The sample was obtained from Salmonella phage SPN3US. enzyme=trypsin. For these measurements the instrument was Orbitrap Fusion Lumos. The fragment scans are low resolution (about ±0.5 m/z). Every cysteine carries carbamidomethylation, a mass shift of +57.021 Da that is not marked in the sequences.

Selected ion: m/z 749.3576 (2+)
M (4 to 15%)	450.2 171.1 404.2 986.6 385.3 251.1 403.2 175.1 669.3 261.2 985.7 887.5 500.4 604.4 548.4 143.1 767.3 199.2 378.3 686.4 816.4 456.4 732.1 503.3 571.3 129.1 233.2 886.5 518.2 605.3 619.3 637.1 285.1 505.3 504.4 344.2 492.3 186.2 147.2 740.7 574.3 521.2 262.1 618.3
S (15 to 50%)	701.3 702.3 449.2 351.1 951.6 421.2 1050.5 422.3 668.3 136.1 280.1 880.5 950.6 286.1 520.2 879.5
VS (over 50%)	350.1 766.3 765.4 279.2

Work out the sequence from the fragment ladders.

Neutral mass 1496.701 Da (precursor m/z 749.3576, 2+).

y series from the C-terminal end, starting value H2O + H+ (19.018):
y1 147.2: +128.2 = K/Q
y 261.2: +114.0 = tentatively N, or G + G
y 571.3: +310.1 = a gap that fits F + Y, or M(+15.99) + Y (order open)
y 668.3: +97.0 = P
y 765.4: +97.1 = P
y 879.5: +114.1 = N
y 950.6: +71.1 = A
What remains between the final y ion and the whole peptide (MH+)? 547.1 = unidentified residues

Reading from the N-terminal end, the b series starts at a proton (1.007):
b2 279.2: +278.2 = a gap that fits D + Y, or F + M, or M + M(+15.99) (order open)
b3 350.1: +70.9 = A
b4 449.2: +99.1 = V
b5 548.4: +99.2 = V
b6 619.3: +70.9 = A

Partial sequence: [278.2]AVVANPP[310.1][114.0](K/Q).

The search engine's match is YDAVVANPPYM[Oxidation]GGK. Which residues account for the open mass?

278.2 = YD (calculated 278.090)
310.1 = YM[Oxidation] (calculated 310.099)
114.0 = GG (calculated 114.043)
Peptide mass: 1496.697 Da (calculated).

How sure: secure, 99%
Fragment annotation:
  129.1 y1-H2O
  147.2 y1
  186.2 y2-H2O
  251.1 a2
  261.2 y3
  279.2 b2
  350.1 b3
  351.1 b3 isotope
  421.2 a4
  449.2 b4
  520.2 a5
  548.4 b5
  571.3 y5
  619.3 b6
  668.3 y6
  669.3 y6 isotope
  765.4 y7
  879.5 y8
  950.6 y9